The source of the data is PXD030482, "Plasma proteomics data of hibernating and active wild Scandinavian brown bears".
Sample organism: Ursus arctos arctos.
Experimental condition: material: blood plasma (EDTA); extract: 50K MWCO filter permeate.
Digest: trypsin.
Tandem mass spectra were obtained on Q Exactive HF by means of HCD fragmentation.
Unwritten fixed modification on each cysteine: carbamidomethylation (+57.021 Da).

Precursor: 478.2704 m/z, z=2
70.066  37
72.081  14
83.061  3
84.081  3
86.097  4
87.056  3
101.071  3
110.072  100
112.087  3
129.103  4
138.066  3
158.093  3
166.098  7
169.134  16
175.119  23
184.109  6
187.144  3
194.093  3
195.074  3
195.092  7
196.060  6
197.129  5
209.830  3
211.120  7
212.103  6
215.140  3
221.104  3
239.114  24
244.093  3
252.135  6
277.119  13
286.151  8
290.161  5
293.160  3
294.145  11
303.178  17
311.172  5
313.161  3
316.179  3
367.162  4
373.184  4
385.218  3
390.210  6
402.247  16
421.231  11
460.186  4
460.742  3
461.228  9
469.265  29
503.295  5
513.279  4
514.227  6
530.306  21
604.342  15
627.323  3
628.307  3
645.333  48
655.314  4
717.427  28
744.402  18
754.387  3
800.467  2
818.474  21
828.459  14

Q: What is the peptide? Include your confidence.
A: HTLTISGAR (prob. 99%)

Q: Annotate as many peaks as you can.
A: imm. L/I (86.097), imm. H (110.072), imm. R-NH3 (112.087), y1-NH3 (158.093), y1 (175.119), internal-TL-CO (187.144), internal-TL-H2O (197.129), a2 (211.120), internal-TL (215.140), b2-H2O (221.104), b2 (239.114), y3-NH3 (286.151), y3 (303.178), y4-NH3 (373.184), y4 (390.210), p-H2O 2+ (469.265), y5 (503.295), y6 (604.342), y7 (717.427), y8-H2O (800.467), y8 (818.474)

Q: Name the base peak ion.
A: m/z 110.072 is assigned as imm. H, that is, the immonium ion of histidine.

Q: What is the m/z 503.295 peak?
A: The ion observed at m/z 503.295 is y5. It represents the last 5 residues (ISGAR), charge 1+.

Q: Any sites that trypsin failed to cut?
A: None were missed.

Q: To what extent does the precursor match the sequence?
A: Calculated m/z 478.2696 implies an error of +1.6 ppm.